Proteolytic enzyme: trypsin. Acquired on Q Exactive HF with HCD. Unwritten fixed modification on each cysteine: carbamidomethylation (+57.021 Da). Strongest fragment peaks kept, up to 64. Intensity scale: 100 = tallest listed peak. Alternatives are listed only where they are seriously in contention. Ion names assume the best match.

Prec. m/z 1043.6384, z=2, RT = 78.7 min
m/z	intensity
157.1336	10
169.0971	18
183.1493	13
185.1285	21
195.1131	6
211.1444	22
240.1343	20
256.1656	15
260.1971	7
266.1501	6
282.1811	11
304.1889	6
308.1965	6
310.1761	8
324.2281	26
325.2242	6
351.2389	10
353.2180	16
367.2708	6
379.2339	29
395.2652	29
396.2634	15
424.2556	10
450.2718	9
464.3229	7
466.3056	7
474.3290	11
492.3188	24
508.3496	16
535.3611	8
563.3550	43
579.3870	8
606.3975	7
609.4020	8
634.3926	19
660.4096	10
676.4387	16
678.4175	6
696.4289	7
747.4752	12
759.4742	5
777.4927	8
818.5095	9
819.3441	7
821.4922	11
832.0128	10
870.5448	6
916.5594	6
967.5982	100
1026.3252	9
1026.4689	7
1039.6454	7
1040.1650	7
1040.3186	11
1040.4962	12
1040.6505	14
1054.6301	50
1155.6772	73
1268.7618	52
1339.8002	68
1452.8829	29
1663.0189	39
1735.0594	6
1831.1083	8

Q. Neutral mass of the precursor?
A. (m/z − 1.00728) × 2 = 2085.262 Da.

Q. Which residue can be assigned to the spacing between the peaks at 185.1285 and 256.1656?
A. The gap equals 71.0371 and corresponds to alanine (A), which has a residue mass of 71.0371.

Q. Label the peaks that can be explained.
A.
mz,ion
157.1336,a2
169.0971,internal-AP
183.1493,internal-PL-CO
185.1285,b2
195.1131,internal-PP
211.1444,internal-PL
240.1343,internal-APA
256.1656,b3
260.1971,y2
266.1501,internal-PAP
282.1811,internal-IAP
308.1965,internal-PPL
324.2281,internal-PLL
325.2242,a4
353.2180,b4
379.2339,internal-PAPL
395.2652,internal-APLL
396.2634,a5
424.2556,b5
474.3290,y4
492.3188,internal-PAPLL
508.3496,internal-PLLAL
563.3550,internal-PAPLLA
606.3975,a7
634.3926,b7
660.4096,y5
747.4752,b8
818.5095,b9
832.0128,y15++
870.5448,y7
967.5982,y8
1054.6301,y9
1155.6772,y10
1268.7618,y11
1339.8002,y12
1452.8829,y13
1663.0189,y15
1831.1083,y17

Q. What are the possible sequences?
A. AIAPAPLLALTSPPLWTLIK
Probability correct: 0.99

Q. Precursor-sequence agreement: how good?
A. The calculated value is m/z 1043.6374, and the resulting error is +1.0 ppm.